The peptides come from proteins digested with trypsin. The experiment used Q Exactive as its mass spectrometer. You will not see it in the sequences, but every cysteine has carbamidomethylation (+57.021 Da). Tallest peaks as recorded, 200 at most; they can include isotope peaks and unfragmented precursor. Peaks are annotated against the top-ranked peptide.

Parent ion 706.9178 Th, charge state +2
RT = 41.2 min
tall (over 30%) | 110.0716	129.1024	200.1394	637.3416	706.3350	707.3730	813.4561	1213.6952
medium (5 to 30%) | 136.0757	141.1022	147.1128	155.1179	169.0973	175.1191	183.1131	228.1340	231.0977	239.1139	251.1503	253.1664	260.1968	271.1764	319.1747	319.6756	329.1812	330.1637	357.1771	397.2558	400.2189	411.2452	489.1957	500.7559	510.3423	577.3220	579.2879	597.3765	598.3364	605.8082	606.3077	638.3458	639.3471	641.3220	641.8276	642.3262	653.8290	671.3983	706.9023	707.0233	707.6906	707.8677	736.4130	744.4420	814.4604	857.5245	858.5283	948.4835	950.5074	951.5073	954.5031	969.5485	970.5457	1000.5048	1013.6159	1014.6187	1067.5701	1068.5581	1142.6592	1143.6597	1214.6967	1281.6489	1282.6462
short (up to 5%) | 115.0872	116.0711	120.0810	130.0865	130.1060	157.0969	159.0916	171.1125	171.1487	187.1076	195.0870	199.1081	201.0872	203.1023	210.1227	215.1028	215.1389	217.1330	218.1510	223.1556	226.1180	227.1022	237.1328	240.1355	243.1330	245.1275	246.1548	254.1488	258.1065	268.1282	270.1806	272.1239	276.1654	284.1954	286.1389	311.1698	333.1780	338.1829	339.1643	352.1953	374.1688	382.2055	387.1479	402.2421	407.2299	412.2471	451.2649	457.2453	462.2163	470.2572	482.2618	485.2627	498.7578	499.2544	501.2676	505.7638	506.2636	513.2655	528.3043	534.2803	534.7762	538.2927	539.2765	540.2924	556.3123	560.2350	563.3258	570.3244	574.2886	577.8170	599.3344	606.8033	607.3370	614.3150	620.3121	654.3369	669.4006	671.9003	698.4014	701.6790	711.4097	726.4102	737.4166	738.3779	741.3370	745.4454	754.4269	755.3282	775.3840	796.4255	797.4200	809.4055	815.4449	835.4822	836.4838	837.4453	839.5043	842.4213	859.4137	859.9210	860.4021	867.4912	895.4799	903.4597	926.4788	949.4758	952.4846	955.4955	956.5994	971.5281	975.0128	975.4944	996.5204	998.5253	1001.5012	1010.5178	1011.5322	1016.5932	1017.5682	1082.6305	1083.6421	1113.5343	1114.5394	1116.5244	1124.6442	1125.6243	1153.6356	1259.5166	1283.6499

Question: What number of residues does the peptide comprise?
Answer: Its length is 13 residues.

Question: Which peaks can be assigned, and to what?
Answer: 147.11 [y1 +K], 260.20 [y2 +L], 397.26 [y3 +H], 510.34 [y4 +L], 597.38 [y5 +S], 744.44 [y6 +F], 857.52 [y7 +L], 956.60 [y8 +V], 1013.62 [y9 +G], 1142.66 [y10 +E], 1213.70 [y11 +A], 671.40 [y12²⁺ +K], 200.14 [b2 +AK], 271.18 [b3 +A], 400.22 [b4 +E], 457.25 [b5 +G], 556.31 [b6 +V], 1153.64 [b11], 577.32 [b11²⁺], 129.10 [y1-H2O], 130.09 [y1-NH3], 1124.64 [y10-H2O], 1125.62 [y10-NH3], 183.11 [b2-NH3], 253.17 [b3-H2O], 254.15 [b3-NH3], 382.21 [b4-H2O], 698.40 [prec-NH3²⁺], 258.11 [int AEG], 268.13 [int EGV-H2O], 270.18 [int GVL], 286.14 [int EGV], 311.17 [int KAE-H2O], 329.18 [int KAE], 338.18 [int SLH], 357.18 [int AEGV], 451.26 [int SLHL], 110.07 [H immonium], 120.08 [F immonium], 130.11 [y1-H2O iso1], 671.90 [y12²⁺ iso1], 745.45 [y6 iso1], 858.53 [y7 iso1], 1014.62 [y9 iso1], 1143.66 [y10 iso1], 1214.70 [y11 iso1]

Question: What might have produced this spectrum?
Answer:
1. AKAEGVLFSLHLK (prob. 99%)
Probable co-eluting peptide: APAGTRIEVDGVDVVPEVHR, charge 3, m/z 706.04; its peaks: 169.10 [b2], 175.12 [y1], 240.14 [b3], 411.25 [y3], 540.29 [y4], 637.34 [y5], 736.41 [y6], 835.48 [y7], 950.51 [y8], 1281.65 [b13]